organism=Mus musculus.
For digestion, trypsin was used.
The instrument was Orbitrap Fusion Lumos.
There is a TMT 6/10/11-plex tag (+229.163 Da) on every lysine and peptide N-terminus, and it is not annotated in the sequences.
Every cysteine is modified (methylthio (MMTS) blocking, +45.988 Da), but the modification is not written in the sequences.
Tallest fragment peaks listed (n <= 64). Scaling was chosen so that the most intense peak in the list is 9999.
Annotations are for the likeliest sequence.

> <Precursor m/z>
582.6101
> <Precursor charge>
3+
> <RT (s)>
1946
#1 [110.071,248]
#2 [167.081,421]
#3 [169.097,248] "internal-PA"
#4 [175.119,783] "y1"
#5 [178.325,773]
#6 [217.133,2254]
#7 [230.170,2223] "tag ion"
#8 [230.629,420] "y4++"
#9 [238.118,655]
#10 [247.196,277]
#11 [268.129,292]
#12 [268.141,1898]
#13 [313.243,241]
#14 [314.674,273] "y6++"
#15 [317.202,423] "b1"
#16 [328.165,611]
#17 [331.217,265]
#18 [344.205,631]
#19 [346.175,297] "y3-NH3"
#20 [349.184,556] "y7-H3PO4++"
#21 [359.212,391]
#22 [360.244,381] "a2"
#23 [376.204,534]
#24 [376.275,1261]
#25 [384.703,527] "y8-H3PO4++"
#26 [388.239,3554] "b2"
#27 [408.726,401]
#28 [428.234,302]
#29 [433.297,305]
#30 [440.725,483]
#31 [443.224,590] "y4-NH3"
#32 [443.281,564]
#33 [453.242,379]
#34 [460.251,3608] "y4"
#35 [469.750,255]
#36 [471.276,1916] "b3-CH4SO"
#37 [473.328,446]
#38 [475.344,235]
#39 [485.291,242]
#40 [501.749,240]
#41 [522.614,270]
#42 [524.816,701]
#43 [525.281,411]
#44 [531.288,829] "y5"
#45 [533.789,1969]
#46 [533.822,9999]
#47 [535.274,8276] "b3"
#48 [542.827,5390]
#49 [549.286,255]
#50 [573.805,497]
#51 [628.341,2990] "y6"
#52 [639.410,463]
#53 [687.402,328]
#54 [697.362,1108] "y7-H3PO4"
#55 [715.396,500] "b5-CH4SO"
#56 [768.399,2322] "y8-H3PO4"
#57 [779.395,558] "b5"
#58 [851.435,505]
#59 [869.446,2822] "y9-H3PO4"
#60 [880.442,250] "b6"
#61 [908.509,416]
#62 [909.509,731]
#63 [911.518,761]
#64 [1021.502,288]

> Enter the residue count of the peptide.
Length: 14 residues.

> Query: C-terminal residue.
Arginine, symbol R.

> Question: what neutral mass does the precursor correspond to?
The calculation (m/z − 1.00728) × 3 returns 1744.808 Da.

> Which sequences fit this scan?
SAM(ox)PFTAS(ph)PAPSTR (confident)